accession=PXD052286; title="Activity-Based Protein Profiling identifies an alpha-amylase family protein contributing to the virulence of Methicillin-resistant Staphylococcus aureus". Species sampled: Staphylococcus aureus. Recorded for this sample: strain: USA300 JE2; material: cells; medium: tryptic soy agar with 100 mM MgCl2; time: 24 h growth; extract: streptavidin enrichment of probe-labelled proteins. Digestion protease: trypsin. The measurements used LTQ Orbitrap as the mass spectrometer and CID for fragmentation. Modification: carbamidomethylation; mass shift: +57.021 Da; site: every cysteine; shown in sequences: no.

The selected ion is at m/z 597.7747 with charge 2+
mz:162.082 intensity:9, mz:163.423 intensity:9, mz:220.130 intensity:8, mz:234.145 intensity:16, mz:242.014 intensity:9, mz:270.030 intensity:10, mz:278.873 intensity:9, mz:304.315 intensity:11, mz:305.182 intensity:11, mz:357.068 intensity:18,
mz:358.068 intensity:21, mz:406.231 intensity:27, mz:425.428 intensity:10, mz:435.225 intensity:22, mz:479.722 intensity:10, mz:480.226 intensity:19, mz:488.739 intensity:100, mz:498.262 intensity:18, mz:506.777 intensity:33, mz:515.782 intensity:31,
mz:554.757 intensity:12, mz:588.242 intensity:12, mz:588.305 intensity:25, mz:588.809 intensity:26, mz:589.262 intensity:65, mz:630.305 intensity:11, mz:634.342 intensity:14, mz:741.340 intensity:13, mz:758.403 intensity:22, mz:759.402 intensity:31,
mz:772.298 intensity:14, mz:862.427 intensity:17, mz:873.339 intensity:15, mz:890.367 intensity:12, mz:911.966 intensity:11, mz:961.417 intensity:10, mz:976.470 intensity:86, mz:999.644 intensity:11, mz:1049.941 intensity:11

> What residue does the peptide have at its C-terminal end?
Lysine, K.

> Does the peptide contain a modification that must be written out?
The answer is no.

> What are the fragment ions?
234.15 y2 +SK
305.18 y3 +A
406.23 y4 +T
634.34 y6 +DL
862.43 y8 +NN
976.47 y9 +N
488.74 y9^2
890.37 b8
480.23 y9-NH3^2
772.30 b7-NH3
873.34 b8-NH3
589.26 prec-NH3^2

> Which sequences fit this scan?
SMNNNDLTASK
ID confidence: 0.99

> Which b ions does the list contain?
b8.

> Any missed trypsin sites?
No missed cleavages.

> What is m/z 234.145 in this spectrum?
For m/z 234.145, the assignment is y2: the last 2 residues (SK), charge 1+.

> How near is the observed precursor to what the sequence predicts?
The theoretical m/z is 597.7746, which gives an error of +0.2 ppm.